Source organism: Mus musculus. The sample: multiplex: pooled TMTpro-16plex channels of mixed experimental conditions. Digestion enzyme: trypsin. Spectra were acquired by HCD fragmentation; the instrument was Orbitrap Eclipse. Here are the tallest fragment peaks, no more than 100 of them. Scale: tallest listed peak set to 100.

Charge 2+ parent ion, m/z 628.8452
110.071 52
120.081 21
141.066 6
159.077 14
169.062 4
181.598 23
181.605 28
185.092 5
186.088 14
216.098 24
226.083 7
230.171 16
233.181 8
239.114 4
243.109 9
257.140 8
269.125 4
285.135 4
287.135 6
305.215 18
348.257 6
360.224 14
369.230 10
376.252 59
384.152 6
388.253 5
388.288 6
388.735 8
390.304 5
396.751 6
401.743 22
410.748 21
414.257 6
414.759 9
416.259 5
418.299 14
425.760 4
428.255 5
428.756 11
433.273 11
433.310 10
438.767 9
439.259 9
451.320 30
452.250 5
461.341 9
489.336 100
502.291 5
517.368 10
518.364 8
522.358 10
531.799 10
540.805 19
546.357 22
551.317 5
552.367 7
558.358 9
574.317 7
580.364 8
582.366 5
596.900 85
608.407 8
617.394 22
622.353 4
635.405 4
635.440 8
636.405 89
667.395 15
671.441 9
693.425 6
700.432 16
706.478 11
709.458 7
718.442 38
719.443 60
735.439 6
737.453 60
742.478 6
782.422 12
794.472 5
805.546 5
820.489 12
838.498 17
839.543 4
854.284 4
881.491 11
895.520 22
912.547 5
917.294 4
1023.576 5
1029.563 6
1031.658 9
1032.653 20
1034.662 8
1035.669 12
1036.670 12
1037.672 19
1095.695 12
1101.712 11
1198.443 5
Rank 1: [+304.2071]-AIFTTGQGAS - very strong
PTMs: a TMTpro tag on the N-terminus; Chemical formula: C49[13C]7H90N12[15N]2O18; Error: +2.0 ppm; Explained intensity: 37%; Cleavages seen: 7 of 9; From protein: DNA replication licensing factor MCM2 (Mcm2, P97310); Residues: 543-552; Taxon: Mus musculus; Neutral mass: 1255.676 Da; Cleavage: one end was not made by the enzyme
Annotated peaks:
- 120.081: imm(F)
- 159.077: y2-H2O
- 216.098: y3-H2O
- 243.109: internal-GQG
- 269.125: internal-TGQ-H2O
- 287.135: internal-TGQ
- 305.215: cleaved tag
- 348.257: a1
- 376.252: b1
- 461.341: a2
- 489.336: b2
- 608.407: a3
- 636.405: b3
- 709.458: a4
- 719.443: b4-H2O
- 737.453: b4
- 820.489: b5-H2O
- 838.498: b5
- 895.520: b6
- 1023.576: b7